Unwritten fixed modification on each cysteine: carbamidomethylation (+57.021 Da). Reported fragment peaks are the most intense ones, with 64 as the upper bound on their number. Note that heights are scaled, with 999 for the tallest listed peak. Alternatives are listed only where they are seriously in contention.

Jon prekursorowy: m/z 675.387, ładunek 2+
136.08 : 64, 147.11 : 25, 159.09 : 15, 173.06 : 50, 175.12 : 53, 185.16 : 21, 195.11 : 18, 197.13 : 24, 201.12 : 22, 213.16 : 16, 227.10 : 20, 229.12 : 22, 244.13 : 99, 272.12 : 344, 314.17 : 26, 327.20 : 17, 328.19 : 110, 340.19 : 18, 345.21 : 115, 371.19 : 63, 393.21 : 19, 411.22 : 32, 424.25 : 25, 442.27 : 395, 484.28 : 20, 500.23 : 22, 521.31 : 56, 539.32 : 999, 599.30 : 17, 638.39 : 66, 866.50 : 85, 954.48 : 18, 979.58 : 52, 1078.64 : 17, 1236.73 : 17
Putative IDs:
1) DGVVLDLVPPPTK (confidence 99%)
Modifications: none
Theoretical neutral mass: 1348.7602 Da
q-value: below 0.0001
Peak labels:
  147.11 y1
  173.06 b2
  185.16 VL-CO internal
  195.11 PP internal
  197.13 VP internal
  201.12 LD-CO internal
  213.16 VL internal
  229.12 LD internal
  244.13 a3
  272.12 b3
  327.20 y3-H2O
  328.19 y3-NH3
  345.21 y3
  371.19 b4
  393.21 PPPT internal
  424.25 y4-H2O
  442.27 y4
  484.28 b5
  521.31 y5-H2O
  539.32 y5
  599.30 b6
  638.39 y6
  866.50 y8
  979.58 y9
  1078.64 y10

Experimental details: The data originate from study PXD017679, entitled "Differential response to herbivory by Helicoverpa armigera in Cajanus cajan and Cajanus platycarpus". Species: Cajanus cajan. Sample details: material: leaf. Digestion protease: trypsin. What were the spectra measured on? Q Exactive HF.